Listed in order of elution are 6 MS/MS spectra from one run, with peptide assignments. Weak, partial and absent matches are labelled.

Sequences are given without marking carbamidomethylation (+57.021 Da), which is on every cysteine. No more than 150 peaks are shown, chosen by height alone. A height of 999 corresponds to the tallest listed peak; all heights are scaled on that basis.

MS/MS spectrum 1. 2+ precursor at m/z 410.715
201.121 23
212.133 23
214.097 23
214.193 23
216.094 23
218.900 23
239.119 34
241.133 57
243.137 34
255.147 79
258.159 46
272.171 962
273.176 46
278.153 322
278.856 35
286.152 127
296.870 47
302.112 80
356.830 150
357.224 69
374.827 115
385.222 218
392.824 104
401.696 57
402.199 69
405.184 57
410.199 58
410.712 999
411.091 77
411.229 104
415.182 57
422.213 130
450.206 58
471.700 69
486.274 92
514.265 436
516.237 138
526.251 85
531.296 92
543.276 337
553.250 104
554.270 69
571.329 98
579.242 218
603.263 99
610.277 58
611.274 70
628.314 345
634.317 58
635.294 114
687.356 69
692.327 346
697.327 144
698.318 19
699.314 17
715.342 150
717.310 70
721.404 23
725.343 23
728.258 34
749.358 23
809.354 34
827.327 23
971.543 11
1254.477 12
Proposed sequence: KLEGDMK
P(correct): 0.55
Matched peaks: 278.153 -> y(2); 450.206 -> y(4); 579.242 -> y(5); 692.327 -> y(6); 543.276 -> b(5); 526.251 -> b(5)-NH3; 214.193 -> a(2); 402.199 -> precursor-NH3²⁺; 410.712 -> precursor²⁺; 415.182 -> LEGD internal

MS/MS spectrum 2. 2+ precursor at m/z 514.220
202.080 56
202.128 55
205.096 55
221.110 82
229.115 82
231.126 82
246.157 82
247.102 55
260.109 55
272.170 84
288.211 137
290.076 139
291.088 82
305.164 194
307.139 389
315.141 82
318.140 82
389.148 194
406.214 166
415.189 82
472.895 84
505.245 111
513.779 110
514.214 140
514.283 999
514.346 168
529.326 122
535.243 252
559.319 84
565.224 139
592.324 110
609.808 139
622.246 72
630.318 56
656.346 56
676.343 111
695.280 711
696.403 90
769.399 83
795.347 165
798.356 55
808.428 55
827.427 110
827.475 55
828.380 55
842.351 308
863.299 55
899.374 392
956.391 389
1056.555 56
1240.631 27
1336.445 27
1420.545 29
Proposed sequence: none found

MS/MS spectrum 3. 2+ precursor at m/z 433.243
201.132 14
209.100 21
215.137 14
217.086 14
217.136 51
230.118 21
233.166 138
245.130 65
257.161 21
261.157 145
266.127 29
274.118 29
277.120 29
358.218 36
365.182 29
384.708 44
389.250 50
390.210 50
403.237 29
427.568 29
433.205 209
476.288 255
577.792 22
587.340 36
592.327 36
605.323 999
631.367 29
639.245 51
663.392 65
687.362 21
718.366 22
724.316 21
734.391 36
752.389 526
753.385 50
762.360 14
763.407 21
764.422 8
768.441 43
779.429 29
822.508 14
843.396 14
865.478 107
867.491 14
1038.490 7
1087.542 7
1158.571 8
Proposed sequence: IFESLTR
P(correct): 0.75
Matched peaks: 389.250 -> y(3); 476.288 -> y(4); 605.323 -> y(5); 752.389 -> y(6); 261.157 -> b(2); 734.391 -> y(6)-H2O; 233.166 -> a(2); 865.478 -> precursor; 215.137 -> LT internal; 277.120 -> FE internal

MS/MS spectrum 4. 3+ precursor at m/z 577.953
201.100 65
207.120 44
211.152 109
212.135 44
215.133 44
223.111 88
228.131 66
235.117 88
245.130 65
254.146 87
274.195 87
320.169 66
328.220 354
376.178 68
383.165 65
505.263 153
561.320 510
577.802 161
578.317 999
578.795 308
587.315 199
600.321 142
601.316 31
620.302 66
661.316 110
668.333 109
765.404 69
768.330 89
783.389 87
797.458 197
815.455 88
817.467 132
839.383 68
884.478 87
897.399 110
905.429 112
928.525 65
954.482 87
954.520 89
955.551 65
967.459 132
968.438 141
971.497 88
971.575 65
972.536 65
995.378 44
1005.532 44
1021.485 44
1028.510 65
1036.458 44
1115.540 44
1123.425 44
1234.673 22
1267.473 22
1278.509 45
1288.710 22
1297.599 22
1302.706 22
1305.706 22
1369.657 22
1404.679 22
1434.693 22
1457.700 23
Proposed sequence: none found

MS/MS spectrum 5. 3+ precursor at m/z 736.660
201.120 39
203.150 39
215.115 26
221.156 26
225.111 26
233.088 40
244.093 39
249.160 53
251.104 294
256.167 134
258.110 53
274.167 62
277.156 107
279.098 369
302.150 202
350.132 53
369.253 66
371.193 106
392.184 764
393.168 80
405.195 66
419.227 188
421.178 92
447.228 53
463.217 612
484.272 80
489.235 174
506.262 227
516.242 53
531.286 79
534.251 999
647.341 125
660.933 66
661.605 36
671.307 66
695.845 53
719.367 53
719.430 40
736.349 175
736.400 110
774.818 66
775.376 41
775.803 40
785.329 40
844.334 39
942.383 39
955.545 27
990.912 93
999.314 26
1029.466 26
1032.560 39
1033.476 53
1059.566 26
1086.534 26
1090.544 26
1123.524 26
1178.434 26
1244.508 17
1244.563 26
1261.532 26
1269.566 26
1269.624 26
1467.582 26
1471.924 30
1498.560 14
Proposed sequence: not identified

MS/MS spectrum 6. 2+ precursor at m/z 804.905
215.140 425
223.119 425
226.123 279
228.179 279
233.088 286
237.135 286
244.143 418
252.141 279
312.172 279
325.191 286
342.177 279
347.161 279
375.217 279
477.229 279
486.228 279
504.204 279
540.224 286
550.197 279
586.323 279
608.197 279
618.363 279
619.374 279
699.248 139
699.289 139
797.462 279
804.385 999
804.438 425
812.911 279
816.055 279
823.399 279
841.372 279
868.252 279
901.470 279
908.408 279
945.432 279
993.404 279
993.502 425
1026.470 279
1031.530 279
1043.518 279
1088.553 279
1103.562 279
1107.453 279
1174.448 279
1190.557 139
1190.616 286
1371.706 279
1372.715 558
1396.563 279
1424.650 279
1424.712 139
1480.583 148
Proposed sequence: no confident match

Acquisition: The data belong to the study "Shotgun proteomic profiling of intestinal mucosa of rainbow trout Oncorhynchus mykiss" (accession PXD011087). The sample was taken from Oncorhynchus mykiss. Experimental condition: material: posterior intestinal mucosa; treatment: Yersinia ruckeri biotype 1 (CSF007-82) bath exposure; time: 3 days post exposure; extract: FASP tryptic digest. The enzyme used for digestion was trypsin. The mass spectrometer used for acquisition was TripleTOF 5600.